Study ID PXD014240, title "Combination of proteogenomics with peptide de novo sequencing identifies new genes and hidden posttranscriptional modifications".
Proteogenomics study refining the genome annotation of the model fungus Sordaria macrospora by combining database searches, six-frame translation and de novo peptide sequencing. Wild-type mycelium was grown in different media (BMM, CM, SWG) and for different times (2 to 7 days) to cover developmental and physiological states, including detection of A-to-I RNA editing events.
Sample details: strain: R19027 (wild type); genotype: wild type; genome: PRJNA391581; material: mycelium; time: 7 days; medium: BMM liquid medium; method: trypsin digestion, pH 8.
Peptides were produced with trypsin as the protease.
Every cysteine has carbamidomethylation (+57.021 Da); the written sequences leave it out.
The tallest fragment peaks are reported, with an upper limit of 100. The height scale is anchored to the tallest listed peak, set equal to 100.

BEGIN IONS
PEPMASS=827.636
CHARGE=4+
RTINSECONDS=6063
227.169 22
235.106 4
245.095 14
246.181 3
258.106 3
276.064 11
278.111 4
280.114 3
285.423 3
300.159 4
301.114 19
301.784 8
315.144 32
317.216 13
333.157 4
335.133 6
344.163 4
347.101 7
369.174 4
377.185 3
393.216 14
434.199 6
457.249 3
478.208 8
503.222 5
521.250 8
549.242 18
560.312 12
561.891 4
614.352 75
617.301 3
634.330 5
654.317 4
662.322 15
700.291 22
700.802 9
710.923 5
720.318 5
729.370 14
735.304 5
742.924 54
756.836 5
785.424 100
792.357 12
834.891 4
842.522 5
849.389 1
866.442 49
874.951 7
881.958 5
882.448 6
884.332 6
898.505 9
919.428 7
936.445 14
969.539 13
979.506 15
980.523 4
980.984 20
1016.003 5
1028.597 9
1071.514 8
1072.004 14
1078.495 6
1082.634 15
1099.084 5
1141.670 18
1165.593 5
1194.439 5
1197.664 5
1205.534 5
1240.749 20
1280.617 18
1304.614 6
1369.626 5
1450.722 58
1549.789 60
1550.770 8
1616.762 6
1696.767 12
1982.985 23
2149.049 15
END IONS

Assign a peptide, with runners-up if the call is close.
{"GAWYALDAACDMGYNVVGLDWLHDPAEAVK": "99%"}

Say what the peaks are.
246.181: y2; 317.216: y3; 614.352: y6; 729.370: y7; 866.442: y8; 979.506: y9; 1165.593: y10; 1280.617: y11; 1450.722: y13; 1549.789: y14; 881.958: y16 2+; 1982.985: y18; 315.144: b3; 478.208: b4; 549.242: b5; 662.322: b6; 919.428: b9; 849.389: y8-NH3; 1616.762: y29-H2O 2+; 521.250: a5; 634.330: a6; 258.106: internal-DAA; 335.133: internal-GYN; 347.101: internal-ACD; 369.174: internal-PAEA; 434.199: internal-GYNV

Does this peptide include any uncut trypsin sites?
Zero.

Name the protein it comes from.
Uroporphyrinogen decarboxylase (SMACR_04821, A0A8S8ZYJ6), residues 292 to 321.

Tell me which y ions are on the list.
y2, y3, y6, y7, y8, y9, y10, y11, y13, y14, y16 and y18.

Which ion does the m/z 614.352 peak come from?
m/z 614.352 = y6; the last 6 residues (PAEAVK), charge 1+.